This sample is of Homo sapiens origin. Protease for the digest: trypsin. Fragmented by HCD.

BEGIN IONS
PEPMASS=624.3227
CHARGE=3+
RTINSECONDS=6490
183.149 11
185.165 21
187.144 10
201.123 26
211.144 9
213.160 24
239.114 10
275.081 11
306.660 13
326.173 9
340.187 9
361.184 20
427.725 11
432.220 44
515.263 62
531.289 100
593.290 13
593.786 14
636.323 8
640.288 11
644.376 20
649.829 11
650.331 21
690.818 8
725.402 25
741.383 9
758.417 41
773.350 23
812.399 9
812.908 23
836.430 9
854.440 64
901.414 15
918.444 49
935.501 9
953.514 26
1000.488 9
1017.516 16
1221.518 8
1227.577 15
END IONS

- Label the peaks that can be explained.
  y3 361.184
y4 432.220
y5 531.289
y6 644.376
y7 758.417
y8 918.444
y9 1017.516
b2 239.114
b4 515.263
b5++ 306.660
b6 725.402
b7 854.440
b7++ 427.725
b8 953.514
b10 1227.577
y7-NH3 741.383
y8-NH3 901.414
y9-NH3 1000.488
b7-H2O 836.430
b8-H2O 935.501
internal LP-CO 183.149
internal IV-CO 185.165
internal LP 211.144
internal IV 213.160
internal C[+57.0215]N 275.081
internal PLE 340.187

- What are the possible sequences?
  - HTYLPLEVC[+57.0215]NIVAGQ[+0.9840]R: 0.99

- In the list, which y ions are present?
  y3, y4, y5, y6, y7, y8 and y9.

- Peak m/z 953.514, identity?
  The peak at m/z 953.514 belongs to b8, i.e. the first 8 residues (HTYLPLEV), charge 1+.